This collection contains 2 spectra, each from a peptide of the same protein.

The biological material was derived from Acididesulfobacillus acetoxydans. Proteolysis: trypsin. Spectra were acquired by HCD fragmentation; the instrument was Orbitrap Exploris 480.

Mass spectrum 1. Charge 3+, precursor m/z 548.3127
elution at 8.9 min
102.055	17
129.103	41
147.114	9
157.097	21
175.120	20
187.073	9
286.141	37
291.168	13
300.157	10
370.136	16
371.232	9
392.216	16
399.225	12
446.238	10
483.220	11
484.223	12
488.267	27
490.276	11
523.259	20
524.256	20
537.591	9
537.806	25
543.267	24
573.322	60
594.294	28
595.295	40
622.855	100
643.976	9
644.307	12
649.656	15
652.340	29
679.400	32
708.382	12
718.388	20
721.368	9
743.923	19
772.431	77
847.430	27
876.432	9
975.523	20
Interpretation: VGEIVAVKEGSKSSPR (99%)
Matched peaks:
102.055	17 (immonium E)
129.103	41 (a2)
147.114	9 (?)
157.097	21 (b2)
175.120	20 (y1)
187.073	9 (?)
286.141	37 (b3)
291.168	13 (?)
300.157	10 (int GEI)
370.136	16 (?)
371.232	9 (a4)
392.216	16 (?)
399.225	12 (b4)
446.238	10 (y4)
483.220	11 (?)
484.223	12 (?)
488.267	27 (y9²⁺)
490.276	11 (?)
523.259	20 (?)
524.256	20 (?)
537.591	9 (?)
537.806	25 (y10²⁺)
543.267	24 (?)
573.322	60 (y11²⁺)
594.294	28 (?)
595.295	40 (?)
622.855	100 (y12²⁺)
643.976	9 (?)
644.307	12 (?)
649.656	15 (?)
652.340	29 (?)
679.400	32 (y13²⁺)
708.382	12 (?)
718.388	20 (y7)
721.368	9 (?)
743.923	19 (y14²⁺)
772.431	77 (y15²⁺)
847.430	27 (y8)
876.432	9 (?)
975.523	20 (y9)
Further peaks fit a co-eluting peptide: EGSNLAMTSGK, 2+, precursor 547.76. Ions: y1 147.114, b2 187.073, y3 291.168, y4 392.216, y5 523.259, y6 594.294

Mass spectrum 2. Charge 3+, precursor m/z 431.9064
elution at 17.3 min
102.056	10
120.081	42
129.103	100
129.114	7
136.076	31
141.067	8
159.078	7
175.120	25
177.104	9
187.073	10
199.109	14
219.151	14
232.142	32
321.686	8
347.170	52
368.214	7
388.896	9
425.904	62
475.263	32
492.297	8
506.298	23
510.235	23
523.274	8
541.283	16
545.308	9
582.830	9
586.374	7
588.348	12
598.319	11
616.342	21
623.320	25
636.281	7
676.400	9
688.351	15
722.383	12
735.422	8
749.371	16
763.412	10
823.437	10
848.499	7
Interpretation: EGMKLFLKGDR (99%)
Matched peaks:
102.056	10 (a1)
120.081	42 (immonium F)
129.103	100 (?)
129.114	7 (immonium R)
136.076	31 (?)
141.067	8 (?)
159.078	7 (a2)
175.120	25 (y1)
177.104	9 (?)
187.073	10 (b2)
199.109	14 (?)
219.151	14 (?)
232.142	32 (?)
321.686	8 (?)
347.170	52 (y3)
368.214	7 (y6²⁺)
388.896	9 (?)
425.904	62 (parent-H2O³⁺)
475.263	32 (y4)
492.297	8 (?)
506.298	23 (?)
510.235	23 (?)
523.274	8 (?)
541.283	16 (b5-H2O)
545.308	9 (y9-H2O²⁺)
582.830	9 (y10²⁺)
586.374	7 (?)
588.348	12 (y5)
598.319	11 (?)
616.342	21 (?)
623.320	25 (?)
636.281	7 (?)
676.400	9 (?)
688.351	15 (b6-H2O)
722.383	12 (?)
735.422	8 (y6)
749.371	16 (?)
763.412	10 (?)
823.437	10 (?)
848.499	7 (y7)

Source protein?
Small ribosomal subunit protein uS4 (rpsD, A0A8S0XVB0).

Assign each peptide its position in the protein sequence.
EGMKLFLKGDR (15-25), VGEIVAVKEGSKSSPR (142-157).

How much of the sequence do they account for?
The covered part amounts to 27 of 209 residues (13%).